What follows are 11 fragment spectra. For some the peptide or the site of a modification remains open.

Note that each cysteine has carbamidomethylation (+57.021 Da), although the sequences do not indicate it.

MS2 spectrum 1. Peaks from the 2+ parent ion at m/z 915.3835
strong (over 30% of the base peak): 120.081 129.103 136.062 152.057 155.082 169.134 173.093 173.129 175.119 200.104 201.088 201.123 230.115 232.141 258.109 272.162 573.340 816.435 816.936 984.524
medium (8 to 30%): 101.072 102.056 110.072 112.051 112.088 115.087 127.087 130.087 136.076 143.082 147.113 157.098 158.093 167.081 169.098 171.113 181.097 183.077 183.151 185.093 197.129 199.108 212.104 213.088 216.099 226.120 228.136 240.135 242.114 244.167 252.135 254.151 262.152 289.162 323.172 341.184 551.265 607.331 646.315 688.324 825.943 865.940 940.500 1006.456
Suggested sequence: SIAAAS(ph)DGAGGGFHGTMSR, 90%
Precursor error: -2.1 ppm
Share of listed intensity explained: 27%
Taxon: Neurospora crassa
Neutral mass: 1828.752 Da
Explained peaks: immonium F = 120.08; y1 = 175.12; a2 = 173.13; b2 = 201.12; b3 = 272.16; y2 = 262.15; immonium H = 110.07; immonium R-NH3 = 112.09; y5 = 551.27; b3-H2O = 254.15; a3 = 244.17; y10 = 1006.46; y6 = 688.32; y1-NH3 = 158.09

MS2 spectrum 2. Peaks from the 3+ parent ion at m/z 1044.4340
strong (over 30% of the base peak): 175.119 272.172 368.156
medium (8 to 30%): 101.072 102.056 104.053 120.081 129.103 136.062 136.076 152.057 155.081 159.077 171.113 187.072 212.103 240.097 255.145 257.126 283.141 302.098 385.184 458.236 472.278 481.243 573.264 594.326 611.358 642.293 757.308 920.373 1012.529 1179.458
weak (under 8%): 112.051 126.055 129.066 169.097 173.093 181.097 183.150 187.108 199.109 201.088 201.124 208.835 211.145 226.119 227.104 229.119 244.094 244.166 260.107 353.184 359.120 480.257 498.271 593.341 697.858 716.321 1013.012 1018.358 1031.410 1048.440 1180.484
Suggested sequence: QQQLLLEAAGGEDGEDAEMQYDS(ph)DGEPR, 90%
Precursor error: +2.9 ppm
Share of listed intensity explained: 69%
Taxon: Neurospora crassa
Neutral mass: 3130.280 Da
Explained peaks: y2 = 272.17; y1 = 175.12; b3-NH3 = 368.16; y4 = 458.24; y7-H3PO4 = 757.31; b4-NH3 = 481.24; y8-H3PO4 = 920.37; b5-NH3 = 594.33; immonium Y = 136.08; internal-GE = 187.07; b2 = 257.13; a1 = 101.07; immonium E = 102.06; b2-NH3 = 240.10; internal-GED = 302.10; internal-GE-CO = 159.08; immonium M = 104.05; y2-NH3 = 255.15; y6-H3PO4 = 642.29; b5 = 611.36; b3 = 385.18; y5 = 573.26; y8 = 1018.36; b4 = 498.27; internal-GGE = 244.09; internal-EA = 201.09; internal-MQ = 260.11; internal-AG = 129.07; b4-H2O = 480.26; internal-EP-CO = 199.11; internal-EA-CO = 173.09; b5-H2O = 593.34; y9-H3PO4 = 1048.44; internal-GGED = 359.12; internal-EP = 227.10

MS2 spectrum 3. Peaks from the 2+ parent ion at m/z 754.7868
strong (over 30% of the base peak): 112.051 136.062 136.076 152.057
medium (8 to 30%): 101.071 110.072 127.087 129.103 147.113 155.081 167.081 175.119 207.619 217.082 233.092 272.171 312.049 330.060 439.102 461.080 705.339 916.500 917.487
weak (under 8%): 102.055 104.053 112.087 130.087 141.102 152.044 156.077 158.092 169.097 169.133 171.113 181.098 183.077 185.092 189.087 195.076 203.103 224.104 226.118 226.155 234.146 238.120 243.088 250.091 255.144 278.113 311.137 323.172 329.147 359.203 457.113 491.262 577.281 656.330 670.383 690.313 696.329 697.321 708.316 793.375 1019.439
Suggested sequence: YNNGS(ph)GQMSMSPR, 98%
Precursor error: +0.4 ppm
Share of listed intensity explained: 18%
Taxon: Neurospora crassa
Neutral mass: 1507.559 Da
Explained peaks: immonium Y = 136.08; y2 = 272.17; y1 = 175.12; immonium Q = 101.07; y5 = 577.28; y10-H3PO4 = 1019.44; b2 = 278.11; y2-NH3 = 255.14; y6 = 708.32; y3 = 359.20; immonium R-NH3 = 112.09; y1-NH3 = 158.09; immonium M = 104.05

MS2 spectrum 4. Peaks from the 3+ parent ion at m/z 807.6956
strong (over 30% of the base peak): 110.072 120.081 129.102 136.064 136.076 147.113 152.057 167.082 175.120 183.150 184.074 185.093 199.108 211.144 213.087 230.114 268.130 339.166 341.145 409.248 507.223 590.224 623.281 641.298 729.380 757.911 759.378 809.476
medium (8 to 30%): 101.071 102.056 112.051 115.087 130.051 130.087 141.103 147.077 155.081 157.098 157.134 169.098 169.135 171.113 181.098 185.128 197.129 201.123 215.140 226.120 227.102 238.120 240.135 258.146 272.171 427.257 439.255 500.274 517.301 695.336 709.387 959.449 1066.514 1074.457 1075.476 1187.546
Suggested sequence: LDT(ph)PTMPSTPLLDDDPDQLEK, 60%; or LDTPT(ph)MPSTPLLDDDPDQLEK, 15%; or LDTPTMPST(ph)PLLDDDPDQLEK, 10%; or another sequence or form, 15%
Taxon: Neurospora crassa
Neutral mass: 2420.065 Da
Explained peaks (first sequence): y6 = 729.38; y1-H2O = 129.10; b6-H3PO4 = 641.30; y1 = 147.11; b5-H2O = 590.22; y9 = 1074.46; a2 = 201.12; immonium E = 102.06; immonium Q = 101.07; y10 = 1187.55; y1-NH3 = 130.09; y2-H2O = 258.15; y4 = 517.30; y4-NH3 = 500.27

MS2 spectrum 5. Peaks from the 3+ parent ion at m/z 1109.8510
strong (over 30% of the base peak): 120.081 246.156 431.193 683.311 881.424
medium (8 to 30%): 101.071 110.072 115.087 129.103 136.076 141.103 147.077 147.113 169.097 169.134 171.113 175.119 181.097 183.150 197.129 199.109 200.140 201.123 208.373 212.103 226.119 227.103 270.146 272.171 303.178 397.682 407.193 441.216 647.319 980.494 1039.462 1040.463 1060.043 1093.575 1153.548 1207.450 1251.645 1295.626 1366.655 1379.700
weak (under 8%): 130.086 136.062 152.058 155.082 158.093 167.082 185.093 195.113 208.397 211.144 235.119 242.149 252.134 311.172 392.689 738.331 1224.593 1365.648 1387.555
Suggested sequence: DGDGRVT(ph)PEEAPTPAFDIGASALVPHGQTDAR, 90%
Precursor error: +3.2 ppm
Share of listed intensity explained: 58%
Taxon: Neurospora crassa
Neutral mass: 3326.531 Da
Explained peaks: y8 = 881.42; immonium F = 120.08; y2 = 246.16; internal-PAFD = 431.19; b7-H3PO4 = 683.31; y1 = 175.12; internal-AP = 169.10; immonium H = 110.07; y8^2+ = 441.22; y9 = 980.49; internal-AP-CO = 141.10; internal-PT = 199.11; y3^2+ = 181.10; y14 = 1379.70; y10 = 1093.58; y12 = 1251.65; internal-IG = 171.11; internal-PE = 227.10; immonium Q = 101.07; internal-VP = 197.13; internal-APT = 270.15; internal-VP-CO = 169.13; y7^2+ = 392.69; internal-PH = 235.12; internal-APT-H2O = 252.13; b13-H2O = 1387.56; y1-NH3 = 158.09; internal-IGA = 242.15

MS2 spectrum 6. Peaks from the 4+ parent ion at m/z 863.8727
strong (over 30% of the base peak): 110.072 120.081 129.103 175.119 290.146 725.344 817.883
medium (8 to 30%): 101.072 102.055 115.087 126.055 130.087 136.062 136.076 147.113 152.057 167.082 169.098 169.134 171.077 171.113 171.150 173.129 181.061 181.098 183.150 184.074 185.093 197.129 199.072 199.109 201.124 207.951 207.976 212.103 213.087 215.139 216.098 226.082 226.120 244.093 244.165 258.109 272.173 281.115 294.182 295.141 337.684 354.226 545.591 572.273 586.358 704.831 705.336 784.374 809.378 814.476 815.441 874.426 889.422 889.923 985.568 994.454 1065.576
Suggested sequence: NEDQEGS(ph)VHSAEDVQLPEHQGPEGEIRDDR, 45%; or NEDQEGSVHS(ph)AEDVQLPEHQGPEGEIRDDR, 40%
Taxon: Neurospora crassa
Neutral mass: 3451.462 Da
Explained peaks (first sequence): y1 = 175.12; y14^2+ = 817.88; y2 = 290.15; immonium H = 110.07; b2 = 244.09; a2 = 216.10; immonium Q = 101.07; b2-H2O = 226.08; immonium E = 102.06; y14^3+ = 545.59; y14-NH3^2+ = 809.38; y12^2+ iso1 = 705.34; y15^2+ = 874.43; y10^2+ = 572.27; y5^2+ = 337.68; y12^2+ = 704.83

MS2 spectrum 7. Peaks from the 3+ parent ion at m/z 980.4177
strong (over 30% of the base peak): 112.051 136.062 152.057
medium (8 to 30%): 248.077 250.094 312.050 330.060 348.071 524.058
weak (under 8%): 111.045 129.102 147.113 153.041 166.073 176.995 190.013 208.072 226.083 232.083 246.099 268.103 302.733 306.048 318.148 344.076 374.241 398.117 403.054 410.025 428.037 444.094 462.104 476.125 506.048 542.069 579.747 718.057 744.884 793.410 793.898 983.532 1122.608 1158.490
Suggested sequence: T(ph)M(ox)THTATSNTNPPPS(ph)NQPQQQQGGIK, 15%; or TM(ox)THT(ph)ATSNTNPPPS(ph)NQPQQQQGGIK, 10%; or TM(ox)T(ph)HTATSNTNPPPS(ph)NQPQQQQGGIK, 10%; or TM(ox)THTATS(ph)NTNPPPS(ph)NQPQQQQGGIK, 10%; or another sequence or form, 55%
Neutral mass: 2938.231 Da
Explained peaks (first sequence): y15-H3PO4^2+ = 793.41; y9 = 983.53; y14-H3PO4^2+ = 744.88; y1-H2O = 129.10; b11-H3PO4 = 1158.49; y4 = 374.24; y1 = 147.11; b11-H3PO4^2+ = 579.75

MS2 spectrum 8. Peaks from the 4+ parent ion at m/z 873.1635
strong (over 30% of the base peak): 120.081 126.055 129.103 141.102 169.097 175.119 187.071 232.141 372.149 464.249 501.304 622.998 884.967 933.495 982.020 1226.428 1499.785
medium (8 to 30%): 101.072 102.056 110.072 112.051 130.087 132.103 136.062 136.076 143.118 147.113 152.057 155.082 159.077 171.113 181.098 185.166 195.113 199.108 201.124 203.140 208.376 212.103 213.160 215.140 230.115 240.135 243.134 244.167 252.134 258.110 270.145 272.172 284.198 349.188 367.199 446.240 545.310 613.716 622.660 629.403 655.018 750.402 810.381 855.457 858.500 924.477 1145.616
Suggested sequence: SGSGT(ph)PDTTSDASVLAPPPTAPWAGTETQKGPSLK, 45%; or S(ph)GSGTPDTTSDASVLAPPPTAPWAGTETQKGPSLK, 15%; or SGS(ph)GTPDTTSDASVLAPPPTAPWAGTETQKGPSLK, 10%; or SGSGTPDTTS(ph)DASVLAPPPTAPWAGTETQKGPSLK, 5%; or another sequence or form, 25%
Neutral mass: 3488.625 Da
Explained peaks (first sequence): y19^2+ = 982.02; y18^2+ = 933.50; y1-H2O = 129.10; y5 = 501.30; y18^3+ iso1 = 623.00; internal-PPPTA = 464.25; y17^2+ = 884.97; y14 = 1499.79; b5-H3PO4 = 372.15; b13-H2O = 1226.43; y1 = 147.11; internal-PPTA = 367.20; y18^3+ = 622.66; y14^2+ = 750.40; internal-PTA-H2O = 252.13; immonium E = 102.06; immonium Q = 101.07; y11 = 1145.62; y8 = 858.50; internal-AGT = 230.12; y1-NH3 = 130.09; internal-AGT-H2O = 212.10; y19^3+ = 655.02; y6 = 629.40; internal-PTA = 270.15; y18-H2O^2+ = 924.48; internal-VLA = 284.20

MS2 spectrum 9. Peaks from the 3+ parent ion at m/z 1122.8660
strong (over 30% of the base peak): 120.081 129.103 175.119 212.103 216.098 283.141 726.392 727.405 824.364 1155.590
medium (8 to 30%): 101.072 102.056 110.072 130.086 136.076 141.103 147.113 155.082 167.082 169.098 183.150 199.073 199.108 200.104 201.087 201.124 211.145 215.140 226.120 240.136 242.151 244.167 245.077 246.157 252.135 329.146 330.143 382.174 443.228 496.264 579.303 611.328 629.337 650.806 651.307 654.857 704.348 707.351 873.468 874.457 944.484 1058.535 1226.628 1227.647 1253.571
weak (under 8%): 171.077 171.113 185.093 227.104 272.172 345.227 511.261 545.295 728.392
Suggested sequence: SQNLNEKLEDELSTIQAEAPNAFPS(ph)GASVAR, 60%; or SQNLNEKLEDELSTIQAEAPNAFPSGAS(ph)VAR, 40%
Taxon: Neurospora crassa
Neutral mass: 3365.576 Da
Explained peaks (first sequence): y8-H3PO4 = 726.39; y12-H3PO4 = 1155.59; immonium F = 120.08; y1 = 175.12; internal-APN = 283.14; y8 = 824.36; b2 = 216.10; internal-PN = 212.10; internal-AP = 169.10; y12 = 1253.57; y9-H3PO4 = 873.47; b12^2+ = 707.35; immonium Q = 101.07; b11^2+ iso1 = 651.31; internal-QAE = 329.15; internal-IQ = 242.15; b11^2+ = 650.81; internal-ED = 245.08; y7-H3PO4 = 629.34; y10-H3PO4 = 944.48; y2 = 246.16; b3 = 330.14; b4 = 443.23; internal-AE = 201.09; internal-LS = 201.12; y13-H3PO4 = 1226.63; internal-QA = 200.10; y11-H3PO4 = 1058.54; internal-TI = 215.14; immonium E = 102.06; internal-AP-CO = 141.10; b2-NH3 = 199.07; y3 = 345.23; internal-VA = 171.11

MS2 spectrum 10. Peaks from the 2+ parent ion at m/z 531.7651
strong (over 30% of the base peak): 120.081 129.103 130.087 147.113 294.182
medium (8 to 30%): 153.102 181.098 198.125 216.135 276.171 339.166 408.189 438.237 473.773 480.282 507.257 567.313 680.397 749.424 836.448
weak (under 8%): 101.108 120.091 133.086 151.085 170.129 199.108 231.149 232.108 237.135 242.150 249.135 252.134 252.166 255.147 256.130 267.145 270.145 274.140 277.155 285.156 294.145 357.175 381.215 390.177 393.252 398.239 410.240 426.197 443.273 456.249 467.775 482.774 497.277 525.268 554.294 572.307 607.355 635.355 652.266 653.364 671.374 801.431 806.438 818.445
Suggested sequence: KSS(ph)ISSVFK, 98%
Precursor error: -0.2 ppm
Share of listed intensity explained: 73%
Taxon: Neurospora crassa
Neutral mass: 1061.516 Da
Explained peaks: y1-H2O = 129.10; immonium F = 120.08; y1 = 147.11; y2 = 294.18; y1-NH3 = 130.09; b2-H2O = 198.13; y8-H3PO4 = 836.45; y7-H3PO4 = 749.42; y5 = 567.31; y2-H2O = 276.17; b2 = 216.14; y6 = 680.40; y4 = 480.28; b8-H3PO4 = 818.45; a1 = 101.11; internal-SSV-H2O = 256.13; y3 = 393.25; b2-NH3 = 199.11; b3-H3PO4 = 285.16; y2-NH3 = 277.16; b7-H3PO4 = 671.37; internal-SSV = 274.14; b6-H2O = 652.27; prec-H3PO4^2+ = 482.77; b4-H3PO4 = 398.24; b6-H3PO4 = 572.31

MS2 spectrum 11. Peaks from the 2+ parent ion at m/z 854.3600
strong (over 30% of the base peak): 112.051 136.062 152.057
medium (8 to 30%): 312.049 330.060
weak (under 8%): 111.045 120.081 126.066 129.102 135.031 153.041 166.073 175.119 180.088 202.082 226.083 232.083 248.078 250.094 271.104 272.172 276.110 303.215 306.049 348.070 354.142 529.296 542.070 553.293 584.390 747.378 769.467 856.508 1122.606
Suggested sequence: SNS(ph)TSS(ph)QSGQPALKR, 20%; or SNS(ph)TS(ph)SQSGQPALKR, 10%; or S(ph)NSTSS(ph)QSGQPALKR, 10%; or SNS(ph)T(ph)SSQSGQPALKR, 5%; or another sequence or form, 55%
Neutral mass: 1706.705 Da
Explained peaks (first sequence): y5 = 584.39; y1 = 175.12; b3-H3PO4 = 271.10; b2 = 202.08; y8 = 856.51; y7 = 769.47; y2 = 303.22

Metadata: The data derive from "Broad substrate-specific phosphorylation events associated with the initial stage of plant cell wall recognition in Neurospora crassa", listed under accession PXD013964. The sample was sourced from Neurospora crassa. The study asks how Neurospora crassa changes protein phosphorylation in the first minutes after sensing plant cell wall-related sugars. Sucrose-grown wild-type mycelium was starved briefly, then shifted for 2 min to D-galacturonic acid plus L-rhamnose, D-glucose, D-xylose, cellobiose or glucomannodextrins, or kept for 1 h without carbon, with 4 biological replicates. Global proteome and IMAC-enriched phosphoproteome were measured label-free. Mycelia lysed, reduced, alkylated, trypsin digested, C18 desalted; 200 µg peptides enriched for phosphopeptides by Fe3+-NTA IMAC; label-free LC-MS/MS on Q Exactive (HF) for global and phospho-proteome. Enzymatic digestion was performed using trypsin.